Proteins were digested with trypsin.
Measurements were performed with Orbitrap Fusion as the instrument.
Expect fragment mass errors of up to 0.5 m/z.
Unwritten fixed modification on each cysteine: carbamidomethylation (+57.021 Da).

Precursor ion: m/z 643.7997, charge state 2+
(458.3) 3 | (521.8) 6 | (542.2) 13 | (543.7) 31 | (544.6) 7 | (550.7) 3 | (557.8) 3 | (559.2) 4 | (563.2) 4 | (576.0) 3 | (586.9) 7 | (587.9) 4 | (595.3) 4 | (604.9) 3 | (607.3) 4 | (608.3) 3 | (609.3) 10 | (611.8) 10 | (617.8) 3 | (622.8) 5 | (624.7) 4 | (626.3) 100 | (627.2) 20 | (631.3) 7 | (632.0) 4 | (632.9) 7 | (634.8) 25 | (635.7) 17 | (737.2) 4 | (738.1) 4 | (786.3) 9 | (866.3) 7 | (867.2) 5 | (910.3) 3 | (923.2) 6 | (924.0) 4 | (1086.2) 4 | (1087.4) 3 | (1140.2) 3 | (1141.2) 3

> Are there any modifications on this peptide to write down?
Yes, the peptide is modified: oxidation on M8.

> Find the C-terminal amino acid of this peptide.
Lysine, K.

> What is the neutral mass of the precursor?
1285.585 Da, the result of (m/z minus 1.00728) times 2.

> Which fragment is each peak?
866.3 y7, 923.2 y8 +G, 1086.2 y9 +Y, 543.7 y9^2+, 1140.2 b10, 634.8 prec-H2O^2+, 867.2 y7 isotope, 924.0 y8 isotope, 1087.4 y9 isotope

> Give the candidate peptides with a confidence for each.
LSYGESQM[+15.9949]LDK
Confidence: 99%
Could also be: none found

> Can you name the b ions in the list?
b10.

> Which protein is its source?
V-type proton ATPase subunit (KP509_20G051500, A0A8T2SH60), residues 281 to 291.

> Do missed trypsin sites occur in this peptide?
Zero.